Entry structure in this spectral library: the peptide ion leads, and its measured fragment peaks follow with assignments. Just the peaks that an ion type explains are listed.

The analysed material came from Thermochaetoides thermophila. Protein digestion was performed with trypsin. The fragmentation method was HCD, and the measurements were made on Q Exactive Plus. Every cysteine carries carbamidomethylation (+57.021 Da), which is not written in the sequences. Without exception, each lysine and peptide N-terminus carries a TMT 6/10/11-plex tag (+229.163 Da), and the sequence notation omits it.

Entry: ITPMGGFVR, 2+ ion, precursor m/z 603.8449
(1032.5723 m/z, 248) b8
(933.5043 m/z, 684) b7
(905.5116 m/z, 270) a7
(864.4385 m/z, 847) y8
(786.4368 m/z, 654) b6
(763.3902 m/z, 859) y7
(672.3952 m/z, 130) b4
(595.3400 m/z, 146) precursor-H2O²⁺+i
(594.8411 m/z, 128) precursor-H2O²⁺
(444.3007 m/z, 477) b2
(343.2528 m/z, 636) b1
(315.2582 m/z, 375) a1
(257.1601 m/z, 168) y2-NH3
(230.1696 m/z, 1000) cleaved tag
(175.1185 m/z, 737) y1
(158.0920 m/z, 122) y1-NH3
(120.0805 m/z, 476) F immonium
Certainty: high

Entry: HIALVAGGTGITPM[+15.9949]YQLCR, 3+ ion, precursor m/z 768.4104
(1254.5918 m/z, 98) y10
(1190.5957 m/z, 169) y10-CH4SO
(1133.5728 m/z, 93) y9-CH4SO
(1106.6508 m/z, 226) b10
(1084.4879 m/z, 336) y8
(1020.4907 m/z, 426) y8-CH4SO
(983.4417 m/z, 623) y7
(948.5833 m/z, 160) b8
(919.4436 m/z, 1000) y7-CH4SO
(891.5576 m/z, 166) b7
(834.5379 m/z, 406) b6
(822.3936 m/z, 105) y6-CH4SO
(763.5012 m/z, 668) b5
(739.3542 m/z, 285) y5
(664.4331 m/z, 895) b4
(576.2902 m/z, 112) y4
(553.8269 m/z, 87) b10²⁺
(551.3491 m/z, 594) b3
(544.8231 m/z, 211) b10-H2O²⁺
(516.3124 m/z, 228) b9-H2O²⁺
(492.2239 m/z, 284) y7²⁺
(480.3116 m/z, 210) b2
(474.7937 m/z, 89) b8²⁺
(460.2241 m/z, 111) y7-CH4SO²⁺
(448.2327 m/z, 94) y3
(446.2830 m/z, 137) b7²⁺
(417.7724 m/z, 163) b6²⁺
(382.2540 m/z, 248) b5²⁺
(367.2276 m/z, 204) b1
(332.7197 m/z, 412) b4²⁺
(276.1778 m/z, 213) b3²⁺
(245.0948 m/z, 91) internal PM[+15.9949]
(230.1694 m/z, 165) cleaved tag
(175.1185 m/z, 100) y1
Certainty: high

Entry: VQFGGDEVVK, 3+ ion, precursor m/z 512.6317
(1061.5438 m/z, 69) b8
(1033.5460 m/z, 19) a8
(962.4760 m/z, 550) b7
(934.4816 m/z, 117) a7
(833.4340 m/z, 481) b6
(718.4070 m/z, 129) b5
(703.4535 m/z, 41) y4
(685.4439 m/z, 27) y4-H2O
(661.3857 m/z, 120) b4
(604.3643 m/z, 150) b3
(576.3701 m/z, 36) a3
(574.4112 m/z, 181) y3
(475.3428 m/z, 1000) y2
(457.2960 m/z, 308) b2
(377.1436 m/z, 33) internal FGGD
(376.2745 m/z, 596) y1
(329.2375 m/z, 83) b1
(301.2428 m/z, 24) a1
(245.0761 m/z, 66) internal DE
(238.1754 m/z, 21) y2²⁺
(230.1695 m/z, 83) cleaved tag
(230.0765 m/z, 47) internal GGD
(173.0552 m/z, 23) internal GD
(120.0805 m/z, 92) F immonium
Certainty: high

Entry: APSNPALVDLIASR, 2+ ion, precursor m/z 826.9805
(1352.7506 m/z, 1000) y13
(1335.7341 m/z, 66) y13-NH3
(1256.7056 m/z, 77) y12+i
(1255.6979 m/z, 76) y12
(1207.6832 m/z, 85) b10
(1168.6702 m/z, 74) y11
(1094.6023 m/z, 339) b9
(1054.6238 m/z, 422) y10
(979.5747 m/z, 66) b8
(957.5714 m/z, 55) y9
(886.5355 m/z, 76) y8
(880.5085 m/z, 117) b7
(818.4721 m/z, 163) precursor-NH3²⁺
(773.4461 m/z, 125) y7
(767.4234 m/z, 141) b6
(674.3821 m/z, 74) y6
(599.3343 m/z, 274) b4
(571.3373 m/z, 54) a4
(559.3549 m/z, 581) y5
(316.1604 m/z, 61) y3-NH3
(301.2062 m/z, 922) b1
(299.1342 m/z, 62) internal PSN
(273.2113 m/z, 523) a1
(230.1693 m/z, 704) cleaved tag
(175.1186 m/z, 181) y1
Certainty: high

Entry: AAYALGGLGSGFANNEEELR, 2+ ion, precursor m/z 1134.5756
(1733.8417 m/z, 155) y17
(1663.8038 m/z, 184) y16+i
(1662.8066 m/z, 150) y16
(1549.7209 m/z, 459) y15
(1492.7045 m/z, 134) y14
(1435.6787 m/z, 83) y13
(1322.5913 m/z, 283) y12
(1294.6897 m/z, 78) b12
(1265.5679 m/z, 90) y11
(1178.5465 m/z, 119) y10
(1126.0656 m/z, 323) precursor-NH3²⁺
(1125.5728 m/z, 118) precursor-H2O²⁺
(1121.5206 m/z, 77) y9
(1090.6080 m/z, 127) b10
(1003.5759 m/z, 113) b9
(974.4526 m/z, 158) y8
(946.5626 m/z, 229) b8
(918.5617 m/z, 77) a8
(903.4178 m/z, 91) y7
(833.4717 m/z, 360) b7
(789.3757 m/z, 81) y6
(776.4478 m/z, 255) b6
(719.4282 m/z, 571) b5
(691.4312 m/z, 118) a5
(606.3437 m/z, 1000) b4
(578.3489 m/z, 95) a4
(546.2878 m/z, 153) y4
(535.3067 m/z, 740) b3
(507.3114 m/z, 256) a3
(417.2433 m/z, 153) y3
(372.2433 m/z, 647) b2
(344.2480 m/z, 230) a2
(301.2064 m/z, 513) b1
(288.2021 m/z, 307) y2
(273.2116 m/z, 276) a1
(230.1695 m/z, 546) cleaved tag
(175.1185 m/z, 303) y1
Certainty: high